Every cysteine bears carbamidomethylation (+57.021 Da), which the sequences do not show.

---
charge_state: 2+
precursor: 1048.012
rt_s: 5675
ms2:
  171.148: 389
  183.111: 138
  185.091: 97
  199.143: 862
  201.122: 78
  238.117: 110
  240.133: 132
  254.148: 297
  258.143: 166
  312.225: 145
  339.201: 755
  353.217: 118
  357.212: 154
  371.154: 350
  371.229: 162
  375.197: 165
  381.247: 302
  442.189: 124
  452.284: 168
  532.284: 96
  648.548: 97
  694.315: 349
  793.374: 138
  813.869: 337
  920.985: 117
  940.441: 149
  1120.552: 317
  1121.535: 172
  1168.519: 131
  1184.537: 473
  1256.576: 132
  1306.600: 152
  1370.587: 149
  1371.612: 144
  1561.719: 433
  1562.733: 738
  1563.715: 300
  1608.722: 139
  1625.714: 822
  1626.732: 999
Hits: {"VVISAPSADAPM(+15.99)FVM(+31.99)GVNNK": "less likely, 35%", "none of these": "more likely than not, 65%"}
Peak identities: b2 (199.14) | y15 (1625.71) | y15-CH4SO isotope (1562.73) | y10 (1184.54) | y15-CH4SO (1561.72) | a2 (171.15) | internal PSAD (371.15) | y6 (694.32) | b4-H2O (381.25) | b5-H2O (452.28) | y3 (375.20) | y12-CH4SO (1306.60) | y12 (1370.59) | y8 (940.44) | b3 (312.23) | y15-NH3 (1608.72) | y7 (793.37) | internal PSADA (442.19)

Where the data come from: The enzyme used for digestion was trypsin. The spectra were recorded on Q Exactive.